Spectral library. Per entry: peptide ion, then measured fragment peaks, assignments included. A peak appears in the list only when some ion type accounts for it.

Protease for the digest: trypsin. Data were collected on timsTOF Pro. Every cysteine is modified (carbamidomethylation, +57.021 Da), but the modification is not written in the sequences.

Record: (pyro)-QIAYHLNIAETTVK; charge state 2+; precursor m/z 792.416
1583.832  1000 "parent"
1125.613  235 "y10"
988.556  139 "y9"
596.281  116 "b5"
936.491  109 "b8"
875.480  106 "y8"
709.355  86 "b6"
823.405  81 "b7"
648.359  43 "y6"
448.271  38 "y4"
1338.648  28 "b12"
577.311  28 "y5"
660.830  27 "b12-H2O++"
1321.657  26 "b12-NH3"
441.222  25 "b4-H2O"
908.484  24 "a8"
1237.607  19 "b11"
Assignment confidence: high, 99%

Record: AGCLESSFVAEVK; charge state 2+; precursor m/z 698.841
995.504  1000 "y9"
866.462  789 "y8"
1108.593  577 "y10"
289.096  473 "b3"
779.436  460 "y7"
375.230  228 "y3"
654.318  166 "y12-H2O++"
402.183  138 "b4"
690.332  121 "parent-NH3++"
447.224  112 "internal FVAE"
421.209  96 "internal SSFV"
692.393  96 "y6"
261.105  78 "a3"
Assignment confidence: high, 99%

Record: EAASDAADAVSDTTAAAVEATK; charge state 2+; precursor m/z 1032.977
2064.932  1000 "parent"
1164.561  418 "y12"
901.376  307 "b10"
802.314  249 "b9"
618.335  153 "y6"
731.279  148 "b8"
1449.707  133 "y15"
1263.633  128 "y13"
448.240  101 "y4"
547.308  99 "y5"
689.383  84 "y7"
1103.451  82 "b12"
616.246  80 "b7"
545.216  72 "b6"
784.301  71 "b9-H2O"
527.207  67 "b6-H2O"
861.464  67 "y9"
1334.657  57 "y14"
1077.520  48 "y11"
1591.748  44 "y17"
988.416  39 "b11"
760.433  37 "y8"
1246.626  35 "y13-NH3"
474.180  30 "b5"
456.172  24 "b5-H2O"
Assignment confidence: high, 99%